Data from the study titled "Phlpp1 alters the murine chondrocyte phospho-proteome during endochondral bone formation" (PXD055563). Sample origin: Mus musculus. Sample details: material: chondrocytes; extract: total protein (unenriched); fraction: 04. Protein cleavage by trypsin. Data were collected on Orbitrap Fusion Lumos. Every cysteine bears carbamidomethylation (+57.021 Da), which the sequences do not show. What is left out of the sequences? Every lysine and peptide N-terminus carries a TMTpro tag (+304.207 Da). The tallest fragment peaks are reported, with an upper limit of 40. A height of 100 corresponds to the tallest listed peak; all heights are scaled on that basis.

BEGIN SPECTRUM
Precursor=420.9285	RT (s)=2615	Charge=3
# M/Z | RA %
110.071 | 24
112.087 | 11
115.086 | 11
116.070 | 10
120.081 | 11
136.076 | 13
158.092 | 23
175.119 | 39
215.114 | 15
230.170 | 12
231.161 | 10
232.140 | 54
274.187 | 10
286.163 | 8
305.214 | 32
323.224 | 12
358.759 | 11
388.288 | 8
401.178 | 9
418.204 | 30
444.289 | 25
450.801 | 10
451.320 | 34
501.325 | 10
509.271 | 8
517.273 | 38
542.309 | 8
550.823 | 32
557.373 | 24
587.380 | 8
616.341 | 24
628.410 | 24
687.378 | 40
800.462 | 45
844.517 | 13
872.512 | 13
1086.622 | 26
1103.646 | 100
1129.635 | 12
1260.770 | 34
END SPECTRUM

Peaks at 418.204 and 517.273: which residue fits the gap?
The separation is 99.069, consistent with valine (V) at residue mass 99.068.

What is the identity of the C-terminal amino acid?
Arginine, written R.

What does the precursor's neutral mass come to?
1259.764 Da, found by subtracting 1.00728 from the m/z and multiplying the difference by 3.

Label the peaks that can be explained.
y1 +R 175.12
y2 +G 232.14
y4 +GE 418.20
y5 +V 517.27
y6 +V 616.34
y7 +A 687.38
y8 +I 800.46
b1++ +R 231.16
b3++ +IA 323.22
b6++ +VVG 450.80
y1-NH3 158.09
y2-NH3 215.11
y4-NH3 401.18
b2-NH3 557.37
b3-NH3 628.41
precursor 1260.77
Imm-R-NH3 112.09
intact tag 305.21

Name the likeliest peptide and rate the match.
RIAVVGEGR (99%)

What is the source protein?
WD repeat-containing protein 1 (Wdr1, O88342), residues 116 to 124.